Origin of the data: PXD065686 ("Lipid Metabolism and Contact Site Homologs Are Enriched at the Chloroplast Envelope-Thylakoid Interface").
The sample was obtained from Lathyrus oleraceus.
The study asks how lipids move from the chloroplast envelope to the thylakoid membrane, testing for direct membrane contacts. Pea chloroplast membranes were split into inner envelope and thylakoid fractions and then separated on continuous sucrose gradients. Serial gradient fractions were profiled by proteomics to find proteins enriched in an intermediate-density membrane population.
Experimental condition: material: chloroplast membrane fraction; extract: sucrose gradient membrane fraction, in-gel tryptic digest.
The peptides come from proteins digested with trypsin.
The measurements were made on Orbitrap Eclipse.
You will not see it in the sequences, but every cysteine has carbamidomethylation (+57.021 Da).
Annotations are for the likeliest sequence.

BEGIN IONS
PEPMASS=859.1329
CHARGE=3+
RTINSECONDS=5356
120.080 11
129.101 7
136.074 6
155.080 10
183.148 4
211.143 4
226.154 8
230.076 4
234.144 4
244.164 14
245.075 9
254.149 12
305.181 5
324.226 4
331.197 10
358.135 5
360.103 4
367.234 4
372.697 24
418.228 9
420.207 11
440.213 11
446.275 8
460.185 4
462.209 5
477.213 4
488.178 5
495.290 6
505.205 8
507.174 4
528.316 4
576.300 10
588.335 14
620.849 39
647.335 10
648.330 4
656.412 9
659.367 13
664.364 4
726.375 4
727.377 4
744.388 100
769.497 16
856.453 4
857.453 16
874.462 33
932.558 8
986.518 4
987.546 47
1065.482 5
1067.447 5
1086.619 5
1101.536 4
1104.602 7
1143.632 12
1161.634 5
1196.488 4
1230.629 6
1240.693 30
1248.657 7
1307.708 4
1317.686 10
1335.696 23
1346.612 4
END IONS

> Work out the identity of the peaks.
244.16 [y2 +PK]; 331.20 [y3 +S]; 418.23 [y4 +S]; 588.34 [y6 +GI]; 659.37 [y7 +A]; 874.46 [y9 +QS]; 987.55 [y10 +L]; 1086.62 [y11 +V]; 1143.63 [y12 +G]; 1240.69 [y13 +P]; 620.85 [y13^2]; 664.36 [y14^2 +S]; 446.28 [b4]; 656.41 [b6 +PI]; 769.50 [b7 +I]; 932.56 [b8 +Y]; 495.29 [b9^2 +G]; 1104.60 [b10 +D]; 1161.63 [b11 +G]; 1248.66 [b12 +S]; 1335.70 [b13 +S]; 129.10 [y1-H2O]; 226.15 [y2-H2O]; 856.45 [y9-H2O]; 727.38 [y16-H2O^2]; 1317.69 [b13-H2O]; 155.08 [PG internal]; 183.15 [PI-CO internal]; 211.14 [PI internal]; 230.08 [GDG internal]; 254.15 [PGV internal]; 324.23 [PII internal]; 367.23 [PGVL internal]; 120.08 [Imm-F]; 136.07 [Imm-Y]

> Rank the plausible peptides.
KLGFPIIYGDGSSPGVLQSAGISSPK
Conf.: 99%

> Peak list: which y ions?
y2, y3, y4, y6, y7, y9, y10, y11, y12, y13 and y14.

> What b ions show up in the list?
b4, b6, b7, b8, b9, b10, b11, b12 and b13.

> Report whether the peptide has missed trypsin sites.
1, on the C-terminal side of K1.

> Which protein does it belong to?
K(+) efflux antiporter 3 (KIW84_072687, A0A9D4VLY1, Pisum sativum), residues 573 to 598 (not unique: other genes encoding it, 2).